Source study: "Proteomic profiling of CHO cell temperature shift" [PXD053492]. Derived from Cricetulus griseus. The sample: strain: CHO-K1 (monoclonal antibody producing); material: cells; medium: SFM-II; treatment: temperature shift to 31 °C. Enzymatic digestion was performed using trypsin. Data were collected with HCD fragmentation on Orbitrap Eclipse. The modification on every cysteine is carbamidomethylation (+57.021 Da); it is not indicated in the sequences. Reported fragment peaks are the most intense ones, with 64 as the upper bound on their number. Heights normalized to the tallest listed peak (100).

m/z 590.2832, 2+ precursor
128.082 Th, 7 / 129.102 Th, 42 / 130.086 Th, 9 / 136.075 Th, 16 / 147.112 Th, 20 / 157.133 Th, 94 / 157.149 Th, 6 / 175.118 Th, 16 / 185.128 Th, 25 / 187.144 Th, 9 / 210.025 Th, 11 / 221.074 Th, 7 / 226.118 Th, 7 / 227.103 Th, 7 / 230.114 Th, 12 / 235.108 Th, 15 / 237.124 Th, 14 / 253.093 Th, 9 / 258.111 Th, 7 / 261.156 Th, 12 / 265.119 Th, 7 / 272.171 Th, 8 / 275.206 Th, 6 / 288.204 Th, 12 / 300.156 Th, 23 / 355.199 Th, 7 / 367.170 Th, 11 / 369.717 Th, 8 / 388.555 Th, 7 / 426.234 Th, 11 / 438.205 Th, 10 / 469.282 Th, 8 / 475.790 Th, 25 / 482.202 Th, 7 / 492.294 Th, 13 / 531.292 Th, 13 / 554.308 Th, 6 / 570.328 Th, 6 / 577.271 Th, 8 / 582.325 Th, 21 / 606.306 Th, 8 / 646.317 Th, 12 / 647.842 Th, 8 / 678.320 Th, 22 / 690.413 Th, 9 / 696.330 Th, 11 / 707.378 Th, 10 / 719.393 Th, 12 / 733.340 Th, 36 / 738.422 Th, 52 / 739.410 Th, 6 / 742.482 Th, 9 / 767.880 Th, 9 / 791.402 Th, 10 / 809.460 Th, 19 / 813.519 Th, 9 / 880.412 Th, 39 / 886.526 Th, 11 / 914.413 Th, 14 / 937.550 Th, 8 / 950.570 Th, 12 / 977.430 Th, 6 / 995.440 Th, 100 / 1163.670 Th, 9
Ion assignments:
  175.118 y1
  288.204 y2
  531.292 y4
  646.317 y5
  733.340 y6
  367.170 y6^2
  880.412 y7
  995.440 y8
  185.128 b2
  300.156 b3
  977.430 y8-H2O
  157.133 a2
Match: AIDFSDNEIR
How sure: 99%
Molecular formula: C50H78N14O19 | Mass error: -4.2 ppm | Explained intensity: 39% | Protein: Small nuclear ribonucleoprotein polypeptide A' (Snrpa1, A0A3L7HXL1) | Taxon: Cricetulus griseus